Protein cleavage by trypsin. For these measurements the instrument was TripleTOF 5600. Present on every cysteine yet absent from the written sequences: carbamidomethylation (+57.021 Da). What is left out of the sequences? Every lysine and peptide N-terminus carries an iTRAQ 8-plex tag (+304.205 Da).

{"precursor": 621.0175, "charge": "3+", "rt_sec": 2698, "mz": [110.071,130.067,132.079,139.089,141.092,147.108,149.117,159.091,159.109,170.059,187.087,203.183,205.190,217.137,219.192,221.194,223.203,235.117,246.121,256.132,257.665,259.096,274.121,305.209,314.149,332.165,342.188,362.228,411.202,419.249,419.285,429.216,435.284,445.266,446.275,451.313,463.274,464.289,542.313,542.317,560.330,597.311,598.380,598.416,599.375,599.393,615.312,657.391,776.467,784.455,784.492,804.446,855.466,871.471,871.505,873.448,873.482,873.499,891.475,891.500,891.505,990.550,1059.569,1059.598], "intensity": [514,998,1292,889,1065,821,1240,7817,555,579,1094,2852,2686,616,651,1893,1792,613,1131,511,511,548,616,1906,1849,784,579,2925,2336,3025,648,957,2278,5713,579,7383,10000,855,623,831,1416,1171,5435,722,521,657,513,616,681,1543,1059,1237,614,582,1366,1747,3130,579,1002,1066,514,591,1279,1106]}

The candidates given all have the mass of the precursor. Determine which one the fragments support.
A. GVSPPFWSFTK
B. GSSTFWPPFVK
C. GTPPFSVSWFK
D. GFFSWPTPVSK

C
Matched b and y ions stand at 2 for A, 3 for B, 11 for C and 2 for D.

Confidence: 99%
Peak identities: y1 451.31 | y2 598.38 | y3 784.46 | y4 871.51 | b1 362.23 | b2 463.27 | b3 560.33 | b4 657.39 | b5 804.45 | b6 891.50 | b7 990.55 | b2-H2O 445.27 | b3-H2O 542.32 | b6-H2O 873.48 | b8-H2O 1059.57 | a2 435.28 | W immonium 159.09 | whole tag 305.21